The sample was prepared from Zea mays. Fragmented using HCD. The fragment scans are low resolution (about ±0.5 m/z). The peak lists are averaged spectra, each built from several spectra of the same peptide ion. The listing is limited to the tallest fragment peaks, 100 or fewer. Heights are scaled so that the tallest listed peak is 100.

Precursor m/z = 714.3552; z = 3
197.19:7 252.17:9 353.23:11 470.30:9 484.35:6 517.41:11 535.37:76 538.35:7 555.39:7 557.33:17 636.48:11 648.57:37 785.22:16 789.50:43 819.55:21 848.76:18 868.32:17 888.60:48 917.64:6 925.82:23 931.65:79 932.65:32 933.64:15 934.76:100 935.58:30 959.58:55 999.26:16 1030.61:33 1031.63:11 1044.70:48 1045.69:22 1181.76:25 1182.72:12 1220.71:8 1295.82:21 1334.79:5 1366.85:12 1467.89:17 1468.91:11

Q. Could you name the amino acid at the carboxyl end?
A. Lysine (K).

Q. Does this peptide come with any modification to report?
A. No.

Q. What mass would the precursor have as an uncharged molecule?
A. M = (m/z − 1.00728) × 3 = 2140.044 Da.

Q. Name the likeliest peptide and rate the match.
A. SGEDGEVTANHLLLGIWSDK
Probability correct: 99%
Next best: n/a

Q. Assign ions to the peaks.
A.
* 934.76 = y17 2+
* 931.65 = y8
* 535.37 = y4
* 1044.70 = y9
* 648.57 = y11 2+ or y5
* 932.65 = y8 isotope
* 1181.76 = y10
* 1045.69 = y9 isotope
* 1295.82 = y11
* 848.76 = y15 2+
* 1467.89 = y13
* 557.33 = b6-H2O
* 999.26 = y18 2+
* 1182.72 = y10 isotope
* 1366.85 = y12
* 353.23 = y6 2+
* 1468.91 = y13 isotope

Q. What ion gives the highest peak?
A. At m/z 934.76 the ion is y17 2+, which denotes the last 17 residues (DGEVTANHLLLGIWSDK), charge 2+.

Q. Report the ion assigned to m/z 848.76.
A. The ion at m/z 848.76 is y15 2+, corresponding to the last 15 residues (EVTANHLLLGIWSDK), charge 2+.

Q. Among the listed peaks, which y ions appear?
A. y4, y6, y8, y9, y10, y11, y12, y13, y15, y17 and y18.